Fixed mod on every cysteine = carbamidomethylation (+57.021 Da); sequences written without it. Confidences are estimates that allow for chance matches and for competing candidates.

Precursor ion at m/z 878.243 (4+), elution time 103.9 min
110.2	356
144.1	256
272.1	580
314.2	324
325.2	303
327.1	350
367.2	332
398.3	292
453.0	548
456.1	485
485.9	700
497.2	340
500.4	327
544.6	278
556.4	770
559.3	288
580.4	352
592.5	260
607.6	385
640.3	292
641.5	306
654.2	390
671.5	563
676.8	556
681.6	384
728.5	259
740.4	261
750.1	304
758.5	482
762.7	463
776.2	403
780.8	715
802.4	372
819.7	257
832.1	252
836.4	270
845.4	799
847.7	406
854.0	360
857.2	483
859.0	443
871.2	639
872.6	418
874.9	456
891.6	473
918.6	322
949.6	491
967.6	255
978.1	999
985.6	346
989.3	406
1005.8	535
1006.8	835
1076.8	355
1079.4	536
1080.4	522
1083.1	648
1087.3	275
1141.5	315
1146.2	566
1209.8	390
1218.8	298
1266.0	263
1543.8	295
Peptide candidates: {"LASIALDGTDVASIK(+43.01)PLLKGPTLLAYSSDPVAAAK": 0.20, "LASIALDGTDVASIKPLLK(+43.01)GPTLLAYSSDPVAAAK": 0.15}
Measured neutral mass: 3508.943 Da
Ions assigned, taking the likeliest candidate: {"b(3)": 272.1, "y(6)": 556.4, "y(7)": 671.5, "y(21)+++": 728.5, "y(8)-H2O": 740.4, "b(15)++": 750.1, "y(8)": 758.5, "y(17)-NH3++ or y(17)-H2O++": 836.4, "y(9)": 845.4, "y(20)++": 1006.8, "y(11)": 1079.4, "y(24)-H2O++": 1218.8, "y(16)-NH3": 1543.8}

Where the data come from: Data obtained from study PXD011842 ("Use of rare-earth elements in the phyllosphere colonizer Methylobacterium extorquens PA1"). Sampled organism(s): Methylorubrum extorquens PA1. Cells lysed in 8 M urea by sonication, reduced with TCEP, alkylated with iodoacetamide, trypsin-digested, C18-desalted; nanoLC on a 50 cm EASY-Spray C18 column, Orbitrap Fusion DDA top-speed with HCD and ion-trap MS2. Digestion was done with trypsin. MS instrument: Orbitrap Fusion | fragmentation: HCD. Fragment masses are of low resolution, good to about 0.5 m/z.